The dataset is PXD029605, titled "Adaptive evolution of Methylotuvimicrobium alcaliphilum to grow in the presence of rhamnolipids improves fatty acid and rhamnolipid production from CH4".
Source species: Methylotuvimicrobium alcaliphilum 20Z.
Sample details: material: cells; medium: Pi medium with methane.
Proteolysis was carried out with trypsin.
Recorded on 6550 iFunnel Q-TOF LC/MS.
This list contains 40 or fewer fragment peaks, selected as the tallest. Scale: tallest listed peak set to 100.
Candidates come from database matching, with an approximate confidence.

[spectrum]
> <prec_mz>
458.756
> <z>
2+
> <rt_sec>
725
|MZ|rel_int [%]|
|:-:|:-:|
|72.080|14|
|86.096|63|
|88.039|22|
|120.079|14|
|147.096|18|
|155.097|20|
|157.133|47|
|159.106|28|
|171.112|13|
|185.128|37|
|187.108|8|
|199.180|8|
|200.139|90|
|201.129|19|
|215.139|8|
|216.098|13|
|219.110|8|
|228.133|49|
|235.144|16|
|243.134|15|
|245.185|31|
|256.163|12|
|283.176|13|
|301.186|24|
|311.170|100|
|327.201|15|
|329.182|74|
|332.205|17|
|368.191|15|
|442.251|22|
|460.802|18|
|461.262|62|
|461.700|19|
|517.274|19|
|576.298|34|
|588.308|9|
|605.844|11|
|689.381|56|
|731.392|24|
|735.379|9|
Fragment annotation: immonium V 72.080; immonium L/I 86.096; immonium D 88.039; a2 200.139; b2 228.133; y5 576.298; y6 689.381
Possible identities:
#1 NLIDVTNK (confidence 0.90)
Mods: none | Chemical formula: C39H69N11O14 | Monoisotopic mass: 915.5025 Da | Bond coverage: 2 of 7 | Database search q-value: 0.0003 | Species: Methylotuvimicrobium alcaliphilum | Observed mass: 915.497 Da | Order not shown by the fragments: N1-L2, D4-K8